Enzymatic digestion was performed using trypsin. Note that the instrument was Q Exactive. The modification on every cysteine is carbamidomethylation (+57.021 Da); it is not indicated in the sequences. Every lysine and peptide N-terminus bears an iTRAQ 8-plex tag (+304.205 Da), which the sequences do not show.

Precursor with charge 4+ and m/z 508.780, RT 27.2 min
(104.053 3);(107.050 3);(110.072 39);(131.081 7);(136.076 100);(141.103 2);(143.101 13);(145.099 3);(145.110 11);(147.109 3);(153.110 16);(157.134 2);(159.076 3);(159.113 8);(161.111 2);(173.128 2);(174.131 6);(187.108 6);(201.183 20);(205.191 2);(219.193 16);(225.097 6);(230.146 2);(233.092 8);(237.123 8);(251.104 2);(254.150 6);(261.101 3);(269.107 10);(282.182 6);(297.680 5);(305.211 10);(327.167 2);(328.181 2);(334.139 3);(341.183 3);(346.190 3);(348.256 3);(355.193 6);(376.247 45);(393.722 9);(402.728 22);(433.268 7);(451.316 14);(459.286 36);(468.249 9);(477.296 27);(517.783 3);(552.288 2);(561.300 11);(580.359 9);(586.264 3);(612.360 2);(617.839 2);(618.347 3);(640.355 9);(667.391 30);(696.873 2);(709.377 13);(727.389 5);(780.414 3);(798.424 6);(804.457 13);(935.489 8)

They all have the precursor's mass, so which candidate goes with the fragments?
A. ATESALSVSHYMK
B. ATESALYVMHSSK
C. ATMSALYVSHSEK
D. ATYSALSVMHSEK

D
Matching b and y ions: 3 for A, 3 for B, 7 for C and 16 for D.

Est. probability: 99%
Interpreted peaks: 104.053 is imm(M), 110.072 is imm(H), 131.081 is SA-CO internal, 136.076 is imm(Y), 159.076 is SA internal, 159.113 is SV-CO internal, 187.108 is SV internal, 225.097 is HS internal, 233.092 is YS-H2O internal, 251.104 is YS internal, 269.107 is MH internal, 305.211 is intact tag, 348.256 is a1, 376.247 is b1, 393.722 is y4-H2O 2+, 402.728 is y4 2+, 451.316 is y1, 459.286 is b2-H2O, 468.249 is y5 2+, 477.296 is b2, 517.783 is y6 2+, 552.288 is y7-H2O 2+, 561.300 is y7 2+, 580.359 is y2, 612.360 is a3, 617.839 is y8 2+, 640.355 is b3, 667.391 is y3, 696.873 is y10 2+, 709.377 is b4-H2O, 727.389 is b4, 780.414 is b5-H2O, 798.424 is b5, 804.457 is y4, 935.489 is y5